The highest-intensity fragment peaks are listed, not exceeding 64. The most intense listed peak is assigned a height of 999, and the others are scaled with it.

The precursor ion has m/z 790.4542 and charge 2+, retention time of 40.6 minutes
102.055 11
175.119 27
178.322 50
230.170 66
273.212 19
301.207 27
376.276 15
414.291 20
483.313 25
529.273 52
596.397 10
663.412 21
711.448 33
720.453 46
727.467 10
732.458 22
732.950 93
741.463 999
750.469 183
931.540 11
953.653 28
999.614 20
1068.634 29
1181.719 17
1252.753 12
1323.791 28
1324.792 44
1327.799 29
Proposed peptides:
- (+229.16)-ALS(+79.97)LK(+229.16)PQER (0.99)
Mods: a TMT 6/10/11-plex tag on the N-terminus, phosphorylation on S3 and a TMT 6/10/11-plex tag on K5; Mass error: +2.4 ppm; Matched intensity: 69%; Measured neutral mass: 1578.894 Da; Stretches of unproven order: L4-K5, P6-E8
Marked peaks: 175.119 is y1; 529.273 is y4; 999.614 is y6; 301.207 is b1; 414.291 is b2; 1068.634 is y7-H3PO4; 1181.719 is y8-H3PO4; 483.313 is b3-H3PO4; 596.397 is b4-H3PO4; 953.653 is b5-H3PO4; 273.212 is a1; 741.463 is precursor-H3PO4^2; 102.055 is imm(E); 230.170 is whole tag

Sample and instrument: Sample: Mus musculus. The sample: strain: C57BL/6J; material: quadriceps muscle; extract: TiO2 phosphopeptide enrichment (acetyl-lysine flow-through); sex: male; mixed groups: young, aged, aged + Corylin, pooled reference. The digestion used trypsin. Which instrument? Orbitrap Fusion Lumos.